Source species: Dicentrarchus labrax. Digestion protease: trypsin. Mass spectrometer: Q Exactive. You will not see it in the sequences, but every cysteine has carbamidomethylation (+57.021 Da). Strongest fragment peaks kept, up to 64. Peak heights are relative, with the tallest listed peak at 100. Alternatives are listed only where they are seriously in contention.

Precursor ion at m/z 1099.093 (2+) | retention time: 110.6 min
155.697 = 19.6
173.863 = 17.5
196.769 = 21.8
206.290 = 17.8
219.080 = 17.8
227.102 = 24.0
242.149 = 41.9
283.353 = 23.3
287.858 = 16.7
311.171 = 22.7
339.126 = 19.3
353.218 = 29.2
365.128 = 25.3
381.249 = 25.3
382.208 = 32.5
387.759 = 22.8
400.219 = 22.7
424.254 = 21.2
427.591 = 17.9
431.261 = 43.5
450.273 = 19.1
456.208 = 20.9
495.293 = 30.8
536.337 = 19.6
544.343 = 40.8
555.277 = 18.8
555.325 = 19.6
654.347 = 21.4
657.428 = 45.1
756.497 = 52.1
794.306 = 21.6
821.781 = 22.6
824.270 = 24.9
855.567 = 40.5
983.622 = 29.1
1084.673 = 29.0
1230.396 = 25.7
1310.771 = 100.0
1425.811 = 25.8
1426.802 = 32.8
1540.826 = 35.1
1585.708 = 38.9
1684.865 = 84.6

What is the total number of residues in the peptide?
22 residues long.

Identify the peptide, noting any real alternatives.
LGAASIGSDDPETQVVLINAVK [99%]

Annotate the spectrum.
m/z 431.261: y4
m/z 544.343: y5
m/z 657.428: y6
m/z 756.497: y7
m/z 855.567: y8
m/z 983.622: y9
m/z 1084.673: y10
m/z 1310.771: y12
m/z 1540.826: y14
m/z 1684.865: y16
m/z 242.149: b3
m/z 400.219: b5
m/z 382.208: b5-H2O
m/z 495.293: b6-H2O
m/z 227.102: int(PE)
m/z 456.208: int(PETQ)
m/z 555.277: int(PETQV)
m/z 654.347: int(PETQVV)

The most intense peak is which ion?
The ion y12 gives the peak at m/z 1310.771; it corresponds to the last 12 residues (PETQVVLINAVK), charge 1+.

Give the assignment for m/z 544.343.
m/z 544.343 corresponds to y5, i.e. the last 5 residues (INAVK), charge 1+.